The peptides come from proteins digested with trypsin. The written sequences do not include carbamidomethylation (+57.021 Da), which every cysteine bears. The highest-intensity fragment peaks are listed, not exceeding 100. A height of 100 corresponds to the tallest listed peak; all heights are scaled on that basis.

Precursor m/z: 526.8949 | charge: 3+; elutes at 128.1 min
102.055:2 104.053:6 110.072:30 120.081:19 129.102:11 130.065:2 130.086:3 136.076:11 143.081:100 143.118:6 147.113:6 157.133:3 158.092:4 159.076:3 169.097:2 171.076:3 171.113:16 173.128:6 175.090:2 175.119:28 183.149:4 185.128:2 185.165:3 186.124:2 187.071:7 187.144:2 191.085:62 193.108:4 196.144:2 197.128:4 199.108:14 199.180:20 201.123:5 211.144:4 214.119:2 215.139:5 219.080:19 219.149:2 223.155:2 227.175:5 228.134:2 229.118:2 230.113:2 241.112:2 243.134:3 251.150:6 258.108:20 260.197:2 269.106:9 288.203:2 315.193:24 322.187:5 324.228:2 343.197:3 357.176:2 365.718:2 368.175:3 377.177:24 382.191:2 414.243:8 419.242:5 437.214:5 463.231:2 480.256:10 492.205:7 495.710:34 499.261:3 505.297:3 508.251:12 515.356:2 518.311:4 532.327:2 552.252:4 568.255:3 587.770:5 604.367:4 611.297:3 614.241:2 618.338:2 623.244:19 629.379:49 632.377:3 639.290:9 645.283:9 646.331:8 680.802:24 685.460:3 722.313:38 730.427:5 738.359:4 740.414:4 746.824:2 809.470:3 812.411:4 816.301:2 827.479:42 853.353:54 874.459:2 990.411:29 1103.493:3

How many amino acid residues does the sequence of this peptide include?
The peptide has 14 residues.

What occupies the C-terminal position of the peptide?
It is arginine (R).

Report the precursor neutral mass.
1577.663 Da [(m/z − 1.00728) × 3].

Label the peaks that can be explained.
y1 +R (175.12), y3 +SD (377.18), y4 +D (492.21), y5 +M (623.24), y6 +V (722.31), y7 +M (853.35), y8 +H (990.41), y8++ (495.71), y9 +L (1103.49), y9++ (552.25), y10++ +A (587.77), y11++ +D (645.28), y12++ +A (680.80), b2 +AM(ox) (219.08), y1-NH3 (158.09), a2 (191.09), int(AL-CO) (157.13), int(AD-CO) (159.08), int(AL) (185.13), int(AD) (187.07), int(LH-CO) (223.16), int(HM-CO) (241.11), int(LH) (251.15), int(ADA) (258.11), int(HM) (269.11), int(ALH) (322.19), int(HMV) (368.18), int(LHM) (382.19), int(DALH) (437.21), imm M (104.05), imm H (110.07)

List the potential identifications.
AM(ox)ADALHMVMDSDR
Probability: 99%
Alternatives: none close

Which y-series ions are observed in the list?
y1, y3, y4, y5, y6, y7, y8, y9, y10, y11 and y12.